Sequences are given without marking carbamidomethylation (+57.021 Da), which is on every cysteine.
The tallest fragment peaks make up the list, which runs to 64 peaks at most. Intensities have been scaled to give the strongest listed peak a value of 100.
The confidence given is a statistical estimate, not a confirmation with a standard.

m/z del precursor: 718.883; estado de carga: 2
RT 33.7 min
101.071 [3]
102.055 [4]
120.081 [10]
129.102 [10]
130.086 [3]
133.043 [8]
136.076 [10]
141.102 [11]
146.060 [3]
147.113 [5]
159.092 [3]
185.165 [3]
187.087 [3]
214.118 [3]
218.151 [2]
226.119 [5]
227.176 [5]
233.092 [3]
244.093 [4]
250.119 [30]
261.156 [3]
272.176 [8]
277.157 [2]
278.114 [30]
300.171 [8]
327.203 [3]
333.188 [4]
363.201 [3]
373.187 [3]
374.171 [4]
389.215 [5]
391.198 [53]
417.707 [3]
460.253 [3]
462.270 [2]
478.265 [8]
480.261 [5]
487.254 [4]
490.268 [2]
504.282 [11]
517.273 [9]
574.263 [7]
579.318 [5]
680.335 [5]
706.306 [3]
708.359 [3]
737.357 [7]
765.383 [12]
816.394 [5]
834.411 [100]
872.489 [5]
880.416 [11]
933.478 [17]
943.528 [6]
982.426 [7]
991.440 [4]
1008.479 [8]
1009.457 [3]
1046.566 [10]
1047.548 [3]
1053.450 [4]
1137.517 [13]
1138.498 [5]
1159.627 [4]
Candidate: NYILVPGYGAQGGK
P(correct): 0.99
Alternatives: none
Mods: none | Calculated monoisotopic mass: 1435.7460 Da | Explained intensity: 63% | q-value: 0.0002 | Species: Anaerostipes caccae | Neutral mass: 1435.751 Da | Stretches of unproven order: N1-Y2
Peak identities:
101.071 → imm Q
129.102 → y1-H2O
130.086 → y1-NH3
136.076 → imm Y
147.113 → y1
227.176 → internal IL
250.119 → a2
261.156 → y3
277.157 → internal YI
278.114 → b2
363.201 → a3
373.187 → b3-H2O
374.171 → b3-NH3
389.215 → y4
391.198 → b3
417.707 → y9^2
460.253 → y5
487.254 → b4-NH3
504.282 → b4
517.273 → y6
574.263 → internal PGYGAQ
680.335 → y7
737.357 → y8
834.411 → y9
933.478 → y10
1046.566 → y11
Probable second peptide in the scan: KPLLEFSGACAGCGETPYAK/3 at m/z 719.35, with y2 218.151, y4 478.265, y5 579.318, y6 708.359, y7 765.383, b8 872.489, b9 943.528, y9 982.426

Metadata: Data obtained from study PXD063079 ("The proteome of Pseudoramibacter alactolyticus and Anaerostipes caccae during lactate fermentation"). Species in the dataset: Anaerostipes caccae and Pseudoramibacter alactolyticus. Recorded for this sample: material: cells; time: mid-exponential phase. The peptides result from digestion with trypsin. Spectra from Q Exactive, fragmentation method HCD.